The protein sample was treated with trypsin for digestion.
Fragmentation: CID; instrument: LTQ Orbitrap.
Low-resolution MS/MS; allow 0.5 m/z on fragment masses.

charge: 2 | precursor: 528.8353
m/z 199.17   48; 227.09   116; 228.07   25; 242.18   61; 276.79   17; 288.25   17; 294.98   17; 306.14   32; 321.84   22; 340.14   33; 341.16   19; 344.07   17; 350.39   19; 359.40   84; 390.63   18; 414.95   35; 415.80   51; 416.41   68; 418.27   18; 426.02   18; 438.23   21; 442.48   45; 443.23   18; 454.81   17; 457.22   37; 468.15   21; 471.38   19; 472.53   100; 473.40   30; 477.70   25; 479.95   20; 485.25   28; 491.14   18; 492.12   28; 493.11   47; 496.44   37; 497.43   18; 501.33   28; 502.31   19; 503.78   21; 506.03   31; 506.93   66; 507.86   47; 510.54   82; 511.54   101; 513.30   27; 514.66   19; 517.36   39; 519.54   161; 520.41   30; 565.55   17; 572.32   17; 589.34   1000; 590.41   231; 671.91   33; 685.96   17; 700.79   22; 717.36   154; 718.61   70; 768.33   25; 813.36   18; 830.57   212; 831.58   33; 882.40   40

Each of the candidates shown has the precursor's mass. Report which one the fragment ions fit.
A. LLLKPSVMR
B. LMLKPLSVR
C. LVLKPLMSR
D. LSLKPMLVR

A; LLLKPSVMR. Matched b and y fragment ions: 14 for A, 3 for B, 5 for C and 3 for D.

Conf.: 0.99
Peak assignments: 306.14 = y2+, 492.12 = y4+, 589.34 = y5+, 717.36 = y6+, 359.40 = y6++, 830.57 = y7+, 415.80 = y7++, 472.53 = y8++, 227.09 = b2+, 340.14 = b3+, 882.40 = b8+, 199.17 = a2+, 519.54 = precursor-H2O++, 590.41 = y5+ isotope, 831.58 = y7+ isotope